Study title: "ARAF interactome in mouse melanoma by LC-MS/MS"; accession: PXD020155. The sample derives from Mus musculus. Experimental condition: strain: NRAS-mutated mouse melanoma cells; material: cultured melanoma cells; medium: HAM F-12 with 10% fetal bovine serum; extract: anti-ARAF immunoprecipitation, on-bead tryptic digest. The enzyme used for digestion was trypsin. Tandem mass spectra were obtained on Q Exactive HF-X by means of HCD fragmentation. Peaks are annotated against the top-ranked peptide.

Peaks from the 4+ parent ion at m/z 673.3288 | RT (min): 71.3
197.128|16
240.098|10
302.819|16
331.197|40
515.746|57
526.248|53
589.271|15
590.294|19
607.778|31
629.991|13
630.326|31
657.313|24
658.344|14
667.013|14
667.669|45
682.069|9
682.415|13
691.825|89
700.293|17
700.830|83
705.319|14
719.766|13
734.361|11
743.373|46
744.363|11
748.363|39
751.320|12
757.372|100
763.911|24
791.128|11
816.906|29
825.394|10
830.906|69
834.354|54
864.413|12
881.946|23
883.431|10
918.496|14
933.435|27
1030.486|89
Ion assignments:
331.197	y3
590.294	y5
705.319	y6
933.435	y8
1030.486	y9
515.746	y9++
526.248	b8++
607.778	b9++
657.313	b10++
700.830	b11++
757.372	b12++
830.906	b13++
691.825	b11-H2O++
748.363	b12-H2O++
197.128	int(PV)
700.293	int(PVEDMQ)
Candidate peptides:
1. RHREDIEDYVSLFPVEDMQPSK - very high, 99%
Mods: none; Formula: C117H180N32O39S; Calculated mass: 2689.2806 Da; Precursor mass error: +2.0 ppm; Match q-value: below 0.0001; Taxon: Mus musculus; Observed mass: 2689.286 Da